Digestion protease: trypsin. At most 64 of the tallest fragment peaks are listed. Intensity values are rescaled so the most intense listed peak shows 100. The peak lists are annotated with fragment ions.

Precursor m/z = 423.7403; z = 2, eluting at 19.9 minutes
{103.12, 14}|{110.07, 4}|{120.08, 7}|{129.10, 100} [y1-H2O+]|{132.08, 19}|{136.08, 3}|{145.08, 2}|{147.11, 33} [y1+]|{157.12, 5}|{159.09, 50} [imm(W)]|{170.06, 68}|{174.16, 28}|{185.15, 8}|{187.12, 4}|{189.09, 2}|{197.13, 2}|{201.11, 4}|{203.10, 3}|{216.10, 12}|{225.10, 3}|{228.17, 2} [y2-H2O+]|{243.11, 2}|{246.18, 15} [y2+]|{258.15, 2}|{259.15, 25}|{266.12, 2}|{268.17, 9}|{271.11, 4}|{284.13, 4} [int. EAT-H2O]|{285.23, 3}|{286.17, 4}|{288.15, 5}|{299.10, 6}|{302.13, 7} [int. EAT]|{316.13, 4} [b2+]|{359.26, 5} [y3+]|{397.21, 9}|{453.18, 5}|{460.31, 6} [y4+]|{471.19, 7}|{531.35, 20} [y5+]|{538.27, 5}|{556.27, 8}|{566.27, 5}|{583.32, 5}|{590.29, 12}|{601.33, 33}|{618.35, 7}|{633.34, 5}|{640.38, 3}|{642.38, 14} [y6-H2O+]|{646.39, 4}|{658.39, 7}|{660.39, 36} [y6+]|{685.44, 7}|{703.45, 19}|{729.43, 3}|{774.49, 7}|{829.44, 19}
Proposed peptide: WEATLVK, 99%
Formula: C40H63N9O11 | Monoisotopic mass: 845.4647 Da | Bonds covered: 6 of 6 | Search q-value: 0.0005 | Measured neutral mass: 845.466 Da | Stretches of unproven order: none